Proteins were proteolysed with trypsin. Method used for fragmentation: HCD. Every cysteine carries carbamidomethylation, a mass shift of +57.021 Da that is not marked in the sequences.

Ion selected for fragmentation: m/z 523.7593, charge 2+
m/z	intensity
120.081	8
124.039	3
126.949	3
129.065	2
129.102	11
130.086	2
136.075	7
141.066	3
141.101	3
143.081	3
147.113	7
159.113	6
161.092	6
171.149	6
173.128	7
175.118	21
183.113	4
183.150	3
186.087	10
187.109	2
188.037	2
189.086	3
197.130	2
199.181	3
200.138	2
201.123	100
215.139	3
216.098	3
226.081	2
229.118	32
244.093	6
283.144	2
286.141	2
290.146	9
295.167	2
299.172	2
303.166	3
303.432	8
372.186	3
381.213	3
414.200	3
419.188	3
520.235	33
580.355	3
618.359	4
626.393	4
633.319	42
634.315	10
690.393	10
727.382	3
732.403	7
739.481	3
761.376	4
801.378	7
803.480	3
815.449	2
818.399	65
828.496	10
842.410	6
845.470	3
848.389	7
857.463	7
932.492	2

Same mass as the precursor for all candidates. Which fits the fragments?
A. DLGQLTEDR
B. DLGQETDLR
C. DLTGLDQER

The answer is A.

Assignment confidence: firm, 99%
Fragment matches: y1 175.12 | int GQ 186.09 | int LT-18 197.13 | a2 201.12 | int LT 215.14 | b2 229.12 | b3 286.14 | y2 290.15 | int LGQ 299.17 | y6-18(2+) 372.19 | b4 414.20 | y3 419.19 | y4 520.24 | y5 633.32 | y6 761.38 | y7-17 801.38 | y7 818.40